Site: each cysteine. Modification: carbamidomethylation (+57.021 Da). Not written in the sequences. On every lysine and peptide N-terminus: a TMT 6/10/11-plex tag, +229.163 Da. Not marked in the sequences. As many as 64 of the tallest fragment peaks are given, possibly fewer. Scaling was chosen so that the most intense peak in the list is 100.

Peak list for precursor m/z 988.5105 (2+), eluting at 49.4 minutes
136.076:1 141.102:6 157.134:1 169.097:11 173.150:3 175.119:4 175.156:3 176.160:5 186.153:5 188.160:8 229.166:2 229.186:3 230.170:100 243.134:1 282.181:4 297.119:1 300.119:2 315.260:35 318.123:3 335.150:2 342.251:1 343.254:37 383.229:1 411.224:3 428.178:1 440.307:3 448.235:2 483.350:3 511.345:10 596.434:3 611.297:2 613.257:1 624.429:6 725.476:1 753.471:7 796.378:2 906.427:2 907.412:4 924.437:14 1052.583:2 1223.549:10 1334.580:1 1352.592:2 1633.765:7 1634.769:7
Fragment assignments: {"y1": 175.119, "y2": 335.150, "y3": 448.235, "y4": 611.297, "y6": 796.378, "y7": 924.437, "y10": 1223.549, "y11": 1352.592, "y14": 1633.765, "b1": 343.254, "b2": 440.307, "b3": 511.345, "b4": 624.429, "b5": 753.471, "b8": 1052.583, "y2-17": 318.123, "y7-17": 907.412, "y11-18": 1334.580, "a1": 315.260, "a3": 483.350, "a4": 596.434, "a5": 725.476, "internal PA-28": 141.102, "internal PA": 169.097, "internal IE": 243.134, "internal PAI": 282.181, "internal PSD": 300.119, "internal PAIE": 411.224, "internal PSDQ": 428.178, "internal PSDQGQ": 613.257, "imm Y": 136.076, "tag ion": 230.170, "y14 13C": 1634.769}
Candidate sequences:
* LPAIEPSDQGQYLCR	almost certain, 99%
Modifications: only the fixed ones; Chemical formula: C83[13C]4H139N22[15N]O27S; Calculated mass: 1975.0036 Da; Share of listed intensity explained: 89%; Bond coverage: 11 of 14; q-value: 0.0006; Species: Mus musculus; Precursor neutral mass: 1975.006 Da; Order not shown by the fragments: P6-D8, G10-Q11

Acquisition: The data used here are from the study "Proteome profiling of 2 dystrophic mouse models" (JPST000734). Species of origin: Mus musculus. Sample details: strain: C57BL/6 background; material: tibialis anterior muscle; health: mixed: healthy and Duchenne muscular dystrophy models; time: 16 weeks of age; multiplexed genotypes: wild type, mdx, mdx52 (3 mice each); fraction: IEF fraction 37. Protease used: trypsin. Acquisition: HCD on Q Exactive.